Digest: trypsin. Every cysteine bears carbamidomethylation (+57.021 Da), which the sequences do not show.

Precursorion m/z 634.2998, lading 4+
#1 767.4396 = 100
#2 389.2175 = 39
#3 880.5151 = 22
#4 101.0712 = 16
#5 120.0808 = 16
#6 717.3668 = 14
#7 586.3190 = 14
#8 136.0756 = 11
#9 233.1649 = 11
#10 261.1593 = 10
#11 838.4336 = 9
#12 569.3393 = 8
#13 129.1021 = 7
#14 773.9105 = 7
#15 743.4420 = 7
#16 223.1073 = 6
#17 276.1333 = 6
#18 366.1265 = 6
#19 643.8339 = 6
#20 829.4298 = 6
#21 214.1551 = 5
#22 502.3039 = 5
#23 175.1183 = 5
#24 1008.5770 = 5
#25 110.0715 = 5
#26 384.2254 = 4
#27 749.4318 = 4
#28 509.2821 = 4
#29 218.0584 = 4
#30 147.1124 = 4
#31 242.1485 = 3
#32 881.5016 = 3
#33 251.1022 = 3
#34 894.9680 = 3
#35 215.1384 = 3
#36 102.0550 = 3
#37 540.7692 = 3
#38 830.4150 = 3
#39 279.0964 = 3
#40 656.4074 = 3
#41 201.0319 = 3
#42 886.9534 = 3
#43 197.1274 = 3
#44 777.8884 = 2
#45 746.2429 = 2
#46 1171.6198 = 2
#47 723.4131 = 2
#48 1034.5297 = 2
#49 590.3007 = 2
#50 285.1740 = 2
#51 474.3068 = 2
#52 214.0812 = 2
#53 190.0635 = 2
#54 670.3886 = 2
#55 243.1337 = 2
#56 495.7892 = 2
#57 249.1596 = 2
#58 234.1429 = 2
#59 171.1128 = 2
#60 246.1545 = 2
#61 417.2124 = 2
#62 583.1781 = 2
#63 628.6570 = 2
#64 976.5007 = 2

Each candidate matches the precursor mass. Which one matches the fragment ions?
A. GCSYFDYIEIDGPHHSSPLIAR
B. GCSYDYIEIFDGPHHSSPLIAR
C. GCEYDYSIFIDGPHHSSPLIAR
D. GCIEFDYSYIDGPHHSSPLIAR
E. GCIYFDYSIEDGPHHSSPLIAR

B; GCSYDYIEIFDGPHHSSPLIAR.

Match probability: 0.99
Peak annotations:
120.0808	imm F
717.3668	y(13)^2
586.3190	y(11)^2
136.0756	imm Y
838.4336	y(15)^2
773.9105	y(14)^2
743.4420	y(7)
366.1265	int SYD
643.8339	y(12)^2
829.4298	y(15)-H2O^2
175.1183	y(1)
110.0715	imm H
509.2821	y(9)^2
218.0584	b(2)
894.9680	y(16)^2
102.0550	imm E
656.4074	y(6)
746.2429	b(6)
1171.6198	y(11)
190.0635	a(2)
246.1545	y(2)
583.1781	b(5)
976.5007	y(17)^2
Probable co-eluting peptide: LFQLPTPPLSR, charge 2, m/z 634.87; its peaks: b(2) 261.1593, b(3) 389.2175, b(4) 502.3039, y(5) 569.3393, y(6) 670.3886, y(7) 767.4396, y(9) 1008.5770